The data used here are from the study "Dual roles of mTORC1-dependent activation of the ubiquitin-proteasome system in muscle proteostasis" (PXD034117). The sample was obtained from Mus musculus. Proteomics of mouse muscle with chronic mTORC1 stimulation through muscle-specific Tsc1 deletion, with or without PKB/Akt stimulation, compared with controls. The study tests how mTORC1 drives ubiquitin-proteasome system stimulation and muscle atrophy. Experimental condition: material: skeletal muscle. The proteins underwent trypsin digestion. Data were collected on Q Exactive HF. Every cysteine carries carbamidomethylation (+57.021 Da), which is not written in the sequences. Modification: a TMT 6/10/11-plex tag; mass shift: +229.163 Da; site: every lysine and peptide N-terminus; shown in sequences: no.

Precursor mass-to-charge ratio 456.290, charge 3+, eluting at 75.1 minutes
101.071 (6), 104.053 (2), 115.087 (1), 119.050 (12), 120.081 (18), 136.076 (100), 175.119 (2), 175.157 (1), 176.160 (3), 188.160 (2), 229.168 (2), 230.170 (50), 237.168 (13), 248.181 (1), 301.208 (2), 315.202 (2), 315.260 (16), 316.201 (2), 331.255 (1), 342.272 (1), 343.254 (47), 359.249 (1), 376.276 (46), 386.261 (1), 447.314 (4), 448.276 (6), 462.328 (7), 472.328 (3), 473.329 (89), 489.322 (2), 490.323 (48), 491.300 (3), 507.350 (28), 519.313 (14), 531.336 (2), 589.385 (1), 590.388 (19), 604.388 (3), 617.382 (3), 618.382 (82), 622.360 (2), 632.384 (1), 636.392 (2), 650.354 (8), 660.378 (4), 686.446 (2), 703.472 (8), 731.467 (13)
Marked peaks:
376.276 y1
473.329 y2
237.168 y2++
636.392 y3
343.254 b1
490.323 b2
618.382 b3
731.467 b4
359.249 y1-NH3
315.260 a1
462.328 a2
590.388 a3
703.472 a4
101.071 immonium Q
120.081 immonium F
136.076 immonium Y
230.170 cleaved tag
Proposed peptides:
1. LFQLYPK (confidence 0.98)
Elemental formula: C62[13C]8H109N11[15N]2O14; Theoretical neutral mass: 1365.8426 Da; Share of listed intensity explained: 82%; Bond coverage: 6 of 6; From protein: Large ribosomal subunit protein mL41 (Mrpl41, Q9CQN7); Observed mass: 1365.848 Da; Order not shown by the fragments: none